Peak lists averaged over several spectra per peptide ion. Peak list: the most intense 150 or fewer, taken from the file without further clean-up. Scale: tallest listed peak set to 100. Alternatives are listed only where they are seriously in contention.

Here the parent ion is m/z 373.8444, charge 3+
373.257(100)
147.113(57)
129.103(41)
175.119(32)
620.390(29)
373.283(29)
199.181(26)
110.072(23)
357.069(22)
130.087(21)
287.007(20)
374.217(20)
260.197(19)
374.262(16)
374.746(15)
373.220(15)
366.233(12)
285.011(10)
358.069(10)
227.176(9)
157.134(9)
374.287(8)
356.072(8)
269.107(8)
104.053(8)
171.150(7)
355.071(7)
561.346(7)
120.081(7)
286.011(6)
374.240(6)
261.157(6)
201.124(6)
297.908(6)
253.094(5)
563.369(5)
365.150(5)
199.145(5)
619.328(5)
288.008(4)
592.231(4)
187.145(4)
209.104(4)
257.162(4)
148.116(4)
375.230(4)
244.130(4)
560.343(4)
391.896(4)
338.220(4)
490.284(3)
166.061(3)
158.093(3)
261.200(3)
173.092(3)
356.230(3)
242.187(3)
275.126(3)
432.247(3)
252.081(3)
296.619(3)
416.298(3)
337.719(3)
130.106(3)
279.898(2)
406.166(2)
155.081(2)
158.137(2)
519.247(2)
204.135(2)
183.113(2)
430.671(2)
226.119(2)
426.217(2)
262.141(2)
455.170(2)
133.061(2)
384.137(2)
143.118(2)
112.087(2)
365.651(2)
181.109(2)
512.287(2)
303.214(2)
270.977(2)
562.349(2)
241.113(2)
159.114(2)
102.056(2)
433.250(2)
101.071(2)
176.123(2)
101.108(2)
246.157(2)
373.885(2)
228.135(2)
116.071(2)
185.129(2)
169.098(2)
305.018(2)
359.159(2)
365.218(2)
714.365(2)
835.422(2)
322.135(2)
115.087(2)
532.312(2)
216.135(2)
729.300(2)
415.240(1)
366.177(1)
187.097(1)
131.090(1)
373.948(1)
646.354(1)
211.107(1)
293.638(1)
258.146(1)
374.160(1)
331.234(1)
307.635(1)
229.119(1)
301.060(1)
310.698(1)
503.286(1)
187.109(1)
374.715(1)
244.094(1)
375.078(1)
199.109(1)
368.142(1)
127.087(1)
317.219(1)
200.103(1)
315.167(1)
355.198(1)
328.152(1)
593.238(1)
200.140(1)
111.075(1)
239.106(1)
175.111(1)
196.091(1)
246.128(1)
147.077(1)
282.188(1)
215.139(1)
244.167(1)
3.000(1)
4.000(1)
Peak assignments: y1+ 147.113, y2+ 260.197, y4+ 512.287, y6+ 714.365, y7++ 426.217, b2+ 269.107, b3+ 406.166, b4++ 239.106, b7++ 430.671, y1-H2O+ 129.103, y1-NH3+ 130.087, y2-H2O+ 242.187, a2+ 241.113, internal HDL 366.177, internal MHD 384.137, internal AMHD 455.170, imm K 101.108, imm M 104.053, imm H 110.072, imm H M+1 111.075, y1-H2O+ M+1 130.106, y1-NH3+ M+1 131.090, y1+ M+1 148.116, y2+ M+1 261.200
Ranking:
- MHHAMHDLK (confidence 99%)
Mods: none
Matched intensity: 24%
Cleavages seen: 6 of 8
Protein: Fumarate reductase subunit D (frdD, P0A8Q3)
Position in protein: 83-91

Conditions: The sample comes from Escherichia coli. The spectra were recorded with HCD fragmentation.